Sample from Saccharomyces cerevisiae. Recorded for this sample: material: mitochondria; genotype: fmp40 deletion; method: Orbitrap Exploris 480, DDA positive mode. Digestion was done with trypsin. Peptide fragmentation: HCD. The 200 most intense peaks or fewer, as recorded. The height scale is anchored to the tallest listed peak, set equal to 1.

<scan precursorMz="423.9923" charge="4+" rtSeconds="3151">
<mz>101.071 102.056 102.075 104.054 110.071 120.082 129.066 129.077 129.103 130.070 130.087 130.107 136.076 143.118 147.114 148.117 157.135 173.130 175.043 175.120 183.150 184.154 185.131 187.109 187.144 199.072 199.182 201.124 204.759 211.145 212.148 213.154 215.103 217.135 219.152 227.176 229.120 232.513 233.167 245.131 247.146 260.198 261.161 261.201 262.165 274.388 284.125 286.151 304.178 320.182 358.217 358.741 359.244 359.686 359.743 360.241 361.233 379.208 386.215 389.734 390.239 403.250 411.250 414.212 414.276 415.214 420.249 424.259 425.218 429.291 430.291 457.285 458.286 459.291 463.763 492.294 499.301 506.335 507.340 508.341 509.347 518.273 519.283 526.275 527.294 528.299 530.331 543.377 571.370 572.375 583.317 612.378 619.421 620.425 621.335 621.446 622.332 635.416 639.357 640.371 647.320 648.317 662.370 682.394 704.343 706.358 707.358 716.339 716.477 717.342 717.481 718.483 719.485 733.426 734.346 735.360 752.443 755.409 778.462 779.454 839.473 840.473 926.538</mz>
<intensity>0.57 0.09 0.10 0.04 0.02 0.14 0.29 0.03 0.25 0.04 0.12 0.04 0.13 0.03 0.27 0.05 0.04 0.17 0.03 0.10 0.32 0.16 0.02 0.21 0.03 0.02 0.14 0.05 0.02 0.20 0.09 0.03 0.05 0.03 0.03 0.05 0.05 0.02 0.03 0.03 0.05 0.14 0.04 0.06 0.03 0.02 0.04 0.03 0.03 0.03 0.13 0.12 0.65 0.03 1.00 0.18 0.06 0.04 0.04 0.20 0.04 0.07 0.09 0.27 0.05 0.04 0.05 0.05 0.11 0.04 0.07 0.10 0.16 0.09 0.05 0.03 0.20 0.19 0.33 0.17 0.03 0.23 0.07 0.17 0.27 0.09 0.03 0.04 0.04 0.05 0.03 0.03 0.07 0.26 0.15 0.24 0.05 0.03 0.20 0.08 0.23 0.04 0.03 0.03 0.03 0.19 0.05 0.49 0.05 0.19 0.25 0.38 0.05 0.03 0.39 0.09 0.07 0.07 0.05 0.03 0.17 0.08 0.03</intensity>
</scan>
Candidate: REQLLDVSLLDVHR (0.99)
Calculated mass: 1691.9319 Da | Error: +4.9 ppm | Bond coverage: 11 of 13 | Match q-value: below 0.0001 | Protein match: Presequence protease, mitochondrial (CYM1, P32898)
Peak labels: 101.07 [Q immonium], 102.06 [E immonium], 102.08 [Q immonium M+1], 110.07 [H immonium], 175.12 [y1], 286.15 [b2], 320.18 [y5^2], 386.22 [a3], 411.25 [y3], 414.21 [b3], 415.21 [b3 M+1], 420.25 [y7^2], 499.30 [a4], 519.28 [b9-NH3^2], 526.28 [y4], 527.29 [b4], 528.30 [b4 M+1], 639.36 [y5], 640.37 [b5], 682.39 [b12-H2O^2], 752.44 [y6], 755.41 [b6], 839.47 [y7], 840.47 [y7 M+1]